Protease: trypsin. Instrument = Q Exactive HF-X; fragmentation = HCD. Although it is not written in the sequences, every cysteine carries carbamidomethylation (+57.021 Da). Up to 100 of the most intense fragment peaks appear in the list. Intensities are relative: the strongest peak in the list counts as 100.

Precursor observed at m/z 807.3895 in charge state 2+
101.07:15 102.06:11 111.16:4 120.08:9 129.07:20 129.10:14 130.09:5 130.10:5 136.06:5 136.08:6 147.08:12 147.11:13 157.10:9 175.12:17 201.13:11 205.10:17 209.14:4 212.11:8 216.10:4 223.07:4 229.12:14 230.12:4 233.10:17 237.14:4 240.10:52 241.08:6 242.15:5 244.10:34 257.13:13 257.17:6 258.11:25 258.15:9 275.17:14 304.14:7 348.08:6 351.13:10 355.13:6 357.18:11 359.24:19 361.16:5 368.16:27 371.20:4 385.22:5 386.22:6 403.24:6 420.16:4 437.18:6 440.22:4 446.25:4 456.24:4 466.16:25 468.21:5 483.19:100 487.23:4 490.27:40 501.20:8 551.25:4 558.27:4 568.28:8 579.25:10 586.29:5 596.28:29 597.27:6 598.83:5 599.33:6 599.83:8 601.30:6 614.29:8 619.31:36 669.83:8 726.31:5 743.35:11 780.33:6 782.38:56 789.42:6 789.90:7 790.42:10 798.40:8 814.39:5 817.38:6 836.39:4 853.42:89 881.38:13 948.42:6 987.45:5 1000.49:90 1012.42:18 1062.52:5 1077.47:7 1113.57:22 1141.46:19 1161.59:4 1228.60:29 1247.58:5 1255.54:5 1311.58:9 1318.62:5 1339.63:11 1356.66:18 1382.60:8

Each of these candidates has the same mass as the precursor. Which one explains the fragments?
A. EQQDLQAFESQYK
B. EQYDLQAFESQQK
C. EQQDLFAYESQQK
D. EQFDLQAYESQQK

Answer: C, EQQDLFAYESQQK.

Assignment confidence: 0.99
Peak annotations: 101.07 (immonium Q), 102.06 (a1+), 120.08 (immonium F), 129.10 (y1-H2O+), 130.09 (y1-NH3+), 136.08 (immonium Y), 147.11 (y1+), 201.13 (int DL-CO), 216.10 (int SQ), 229.12 (int DL), 230.12 (a2+), 240.10 (b2-H2O+), 244.10 (int QD), 257.13 (int QQ), 257.17 (y2-H2O+), 258.11 (b2+), 258.15 (y2-NH3+), 275.17 (y2+), 357.18 (int QDL), 368.16 (b3-H2O+), 385.22 (y3-H2O+), 403.24 (y3+), 483.19 (b4-H2O+), 490.27 (y4+), 501.20 (b4+), 586.29 (a5+), 596.28 (b5-H2O+), 601.30 (y5-H2O+), 614.29 (b5+), 619.31 (y5+), 669.83 (y11-H2O++), 743.35 (b6-H2O+), 782.38 (y6+), 814.39 (b7-H2O+), 836.39 (y7-NH3+), 853.42 (y7+), 1000.49 (y8+), 1113.57 (y9+), 1228.60 (y10+), 1339.63 (y11-NH3+), 1356.66 (y11+)
Likely co-fragmented peptide: TMAGLEMTEEM(ox)AER, charge 2, m/z 807.85; its peaks: 175.12 (y1+), 233.10 (b2+), 304.14 (b3+), 361.16 (b4+), 780.33 (y6+), 881.38 (y7+), 1012.42 (y8+), 1141.46 (y9+), 1311.58 (y11+)